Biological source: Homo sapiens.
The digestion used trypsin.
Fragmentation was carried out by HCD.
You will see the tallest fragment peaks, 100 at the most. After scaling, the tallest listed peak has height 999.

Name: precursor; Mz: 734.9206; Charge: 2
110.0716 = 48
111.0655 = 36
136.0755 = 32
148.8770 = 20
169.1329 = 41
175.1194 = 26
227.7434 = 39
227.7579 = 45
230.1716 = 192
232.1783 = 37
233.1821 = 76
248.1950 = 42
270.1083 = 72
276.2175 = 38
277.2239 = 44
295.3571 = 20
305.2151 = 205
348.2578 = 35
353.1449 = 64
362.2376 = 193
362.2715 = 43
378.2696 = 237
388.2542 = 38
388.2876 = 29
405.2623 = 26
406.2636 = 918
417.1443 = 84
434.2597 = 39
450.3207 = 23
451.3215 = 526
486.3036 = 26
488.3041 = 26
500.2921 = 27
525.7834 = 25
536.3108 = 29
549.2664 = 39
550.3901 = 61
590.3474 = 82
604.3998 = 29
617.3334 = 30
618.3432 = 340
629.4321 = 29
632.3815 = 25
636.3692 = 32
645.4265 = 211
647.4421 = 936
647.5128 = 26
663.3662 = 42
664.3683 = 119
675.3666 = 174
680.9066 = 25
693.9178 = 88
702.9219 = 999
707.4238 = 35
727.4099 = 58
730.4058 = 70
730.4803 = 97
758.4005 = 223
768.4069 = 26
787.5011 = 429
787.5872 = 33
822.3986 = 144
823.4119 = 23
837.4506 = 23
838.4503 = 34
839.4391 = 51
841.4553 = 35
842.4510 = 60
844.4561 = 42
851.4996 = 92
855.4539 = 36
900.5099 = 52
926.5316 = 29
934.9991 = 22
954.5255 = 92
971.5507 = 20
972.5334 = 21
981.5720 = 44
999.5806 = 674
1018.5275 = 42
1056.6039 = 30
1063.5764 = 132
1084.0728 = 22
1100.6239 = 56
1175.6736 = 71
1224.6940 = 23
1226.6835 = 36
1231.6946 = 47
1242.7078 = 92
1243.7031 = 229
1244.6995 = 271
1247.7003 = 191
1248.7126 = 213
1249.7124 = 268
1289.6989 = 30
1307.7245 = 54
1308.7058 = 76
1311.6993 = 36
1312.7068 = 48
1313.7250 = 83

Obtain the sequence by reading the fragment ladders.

At charge 2+, a precursor m/z of 734.9206 gives a neutral mass of 1467.827 Da.

Stepping through the y ions from the C-terminus, beginning from water plus a proton (19.018):
y1 451.3215: +432.3037 = K(+304.21)
y2 550.3901: +99.0686 = V
y3 647.4421: +97.0520 = P
y5 851.4996: +204.0575 = a gap (could be G + M(+15.99), in either order)
y7 1063.5764: +212.0768 = a gap (could be D + P, in either order)
Last y ion to whole peptide (MH+): 405.26 = T with the terminal +304.21

From the N-terminus, the b series, with one proton (1.007) as its origin:
b1 406.2636: +405.2563 = T with the terminal +304.21
b3 618.3432: +212.0796 = a gap (could be D + P, in either order)
b4 675.3666: +57.0234 = G
b5 822.3986: +147.0320 = M(+15.99)
b7 1018.5275: +196.1289 = a gap (could be P + V, in either order)
Remainder from the last b ion to MH+ minus water: 432.30 = K(+304.21)

Putting the steps together: (+304.21)-T{212.0796}GM(+15.99)PVK(+304.21). This is not a full sequence.

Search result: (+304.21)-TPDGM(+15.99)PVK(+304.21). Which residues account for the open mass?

The gap of 212.0796 is PD, calculated 212.080.
Whole peptide: calculated 1467.825 Da, measured 1467.827.

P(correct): 99%
Fragment assignments: 451.32 y1, 550.39 y2, 647.44 y3, 851.50 y5, 1063.58 y7, 406.26 b1, 618.34 b3, 675.37 b4, 822.40 b5, 1018.53 b7, 629.43 y3-H2O, 730.48 y4-CH4SO, 787.50 y5-CH4SO, 999.58 y7-CH4SO, 758.40 b5-CH4SO, 855.45 b6-CH4SO, 954.53 b7-CH4SO, 378.27 a1, 590.35 a3, 702.92 precursor-CH4SO^2, 270.11 int. PDG, 417.14 int. PDGM(+15.99), 305.22 whole tag